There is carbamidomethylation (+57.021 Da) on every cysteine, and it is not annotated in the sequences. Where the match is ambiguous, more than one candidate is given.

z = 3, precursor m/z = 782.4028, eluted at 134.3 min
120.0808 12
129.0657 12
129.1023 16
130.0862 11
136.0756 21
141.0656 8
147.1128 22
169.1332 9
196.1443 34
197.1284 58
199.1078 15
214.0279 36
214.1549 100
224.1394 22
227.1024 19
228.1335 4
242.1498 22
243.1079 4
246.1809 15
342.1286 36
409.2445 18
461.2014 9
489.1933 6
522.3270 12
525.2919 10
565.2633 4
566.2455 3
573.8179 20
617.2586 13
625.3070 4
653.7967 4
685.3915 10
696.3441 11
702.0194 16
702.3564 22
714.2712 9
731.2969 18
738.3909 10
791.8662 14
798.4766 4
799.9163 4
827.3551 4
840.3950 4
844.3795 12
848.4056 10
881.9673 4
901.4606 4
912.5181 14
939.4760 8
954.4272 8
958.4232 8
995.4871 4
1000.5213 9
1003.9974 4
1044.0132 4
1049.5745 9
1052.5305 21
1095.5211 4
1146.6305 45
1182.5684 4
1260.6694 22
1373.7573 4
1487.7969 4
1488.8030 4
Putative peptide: QLPEDFQNINPHNLYLYVK (firm, 99%)
Modifications: none; Mass error: +0.6 ppm; Intensity explained: 71%; Bond coverage: 16 of 18; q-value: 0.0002; Neutral mass: 2344.187 Da
Ions assigned: {"Imm-F": 120.0808, "y1-18": 129.1023, "y1-17": 130.0862, "Imm-Y": 136.0756, "y1": 147.1128, "int. PE-28": 199.1078, "a2": 214.1549, "b2-18": 224.1394, "int. PE": 227.1024, "int. NI": 228.1335, "b2": 242.1498, "int. QN": 243.1079, "y2": 246.1809, "int. PED": 342.1286, "y3": 409.2445, "y4": 522.3270, "y8^2": 525.2919, "b5-18": 565.2633, "b5-17": 566.2455, "y9^2": 573.8179, "int. PEDFQ": 617.2586, "int. PHNLY": 625.3070, "y5": 685.3915, "y17^3": 702.0194, "y17^3 M+1": 702.3564, "int. PEDFQN": 731.2969, "int. PHNLYL": 738.3909, "y6": 798.4766, "y13-17^2": 799.9163, "b7-18": 840.3950, "y14^2": 881.9673, "y7": 912.5181, "y15^2": 939.4760, "b8-18": 954.4272, "y16-17^2": 995.4871, "y16^2": 1003.9974, "y17-17^2": 1044.0132, "y8": 1049.5745, "y17^2": 1052.5305, "y9": 1146.6305, "y10": 1260.6694, "y11": 1373.7573, "y12": 1487.7969, "y12 M+1": 1488.8030}

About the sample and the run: Derived from Nautilia sp. PV-1. Experimental condition: strain: PV-1; material: cells; genome: NZ_CP026530. The protease used was trypsin. Mass spectrometer: Q Exactive HF.